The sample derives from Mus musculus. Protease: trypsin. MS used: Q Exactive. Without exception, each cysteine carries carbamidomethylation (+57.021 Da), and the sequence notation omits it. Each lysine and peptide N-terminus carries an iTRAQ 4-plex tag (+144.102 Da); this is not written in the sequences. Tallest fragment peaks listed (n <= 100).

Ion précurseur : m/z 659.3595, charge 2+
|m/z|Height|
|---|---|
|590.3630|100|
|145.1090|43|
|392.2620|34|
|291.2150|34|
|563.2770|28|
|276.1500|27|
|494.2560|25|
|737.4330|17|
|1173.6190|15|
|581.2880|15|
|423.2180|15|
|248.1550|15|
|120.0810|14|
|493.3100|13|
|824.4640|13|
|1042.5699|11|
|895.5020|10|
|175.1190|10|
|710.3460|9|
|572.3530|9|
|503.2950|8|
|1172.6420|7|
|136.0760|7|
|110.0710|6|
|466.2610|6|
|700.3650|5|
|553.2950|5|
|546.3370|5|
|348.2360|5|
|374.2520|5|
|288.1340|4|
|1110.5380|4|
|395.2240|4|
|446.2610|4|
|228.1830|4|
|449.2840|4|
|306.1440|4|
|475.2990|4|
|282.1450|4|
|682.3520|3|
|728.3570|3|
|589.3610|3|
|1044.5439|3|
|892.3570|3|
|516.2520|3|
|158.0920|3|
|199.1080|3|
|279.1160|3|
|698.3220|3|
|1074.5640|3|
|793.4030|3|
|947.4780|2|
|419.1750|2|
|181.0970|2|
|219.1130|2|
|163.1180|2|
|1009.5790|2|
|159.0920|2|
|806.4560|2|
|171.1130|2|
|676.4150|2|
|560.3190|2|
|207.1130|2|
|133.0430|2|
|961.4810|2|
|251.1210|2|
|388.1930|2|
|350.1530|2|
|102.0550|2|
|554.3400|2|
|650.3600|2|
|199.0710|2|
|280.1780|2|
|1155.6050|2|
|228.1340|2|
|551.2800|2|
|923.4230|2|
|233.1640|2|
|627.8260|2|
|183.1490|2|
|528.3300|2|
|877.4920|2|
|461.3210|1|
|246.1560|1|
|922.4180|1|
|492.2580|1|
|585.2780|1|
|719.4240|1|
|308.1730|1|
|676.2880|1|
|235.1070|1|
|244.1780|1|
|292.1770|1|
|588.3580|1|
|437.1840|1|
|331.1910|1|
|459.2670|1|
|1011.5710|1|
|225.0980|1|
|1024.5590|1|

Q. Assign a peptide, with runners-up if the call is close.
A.
* MFASFPTTK	almost certain

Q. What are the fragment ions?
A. 291.2150 -> y(1); 392.2620 -> y(2); 493.3100 -> y(3); 590.3630 -> y(4); 737.4330 -> y(5); 824.4640 -> y(6); 895.5020 -> y(7); 1042.5699 -> y(8); 276.1500 -> b(1); 423.2180 -> b(2); 494.2560 -> b(3); 581.2880 -> b(4); 728.3570 -> b(5); 374.2520 -> y(2)-H2O; 475.2990 -> y(3)-H2O; 572.3530 -> y(4)-H2O; 719.4240 -> y(5)-H2O; 806.4560 -> y(6)-H2O; 877.4920 -> y(7)-H2O; 1024.5590 -> y(8)-H2O; 563.2770 -> b(4)-H2O; 710.3460 -> b(5)-H2O; 248.1550 -> a(1); 395.2240 -> a(2); 466.2610 -> a(3); 553.2950 -> a(4); 700.3650 -> a(5); 650.3600 -> precursor-H2O^2+; 171.1130 -> int(PT-CO); 181.0970 -> int(PT-H2O); 199.1080 -> int(PT); 207.1130 -> int(SF-CO); 219.1130 -> int(FA); 235.1070 -> int(SF); 288.1340 -> int(FAS-H2O); 306.1440 -> int(FAS); 120.0810 -> Imm-F; 145.1090 -> intact tag

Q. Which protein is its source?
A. Hemoglobin subunit alpha (Hba, P01942), residues 33 to 41 (shared; other genes: 8).

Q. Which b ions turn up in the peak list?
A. b1, b2, b3, b4 and b5.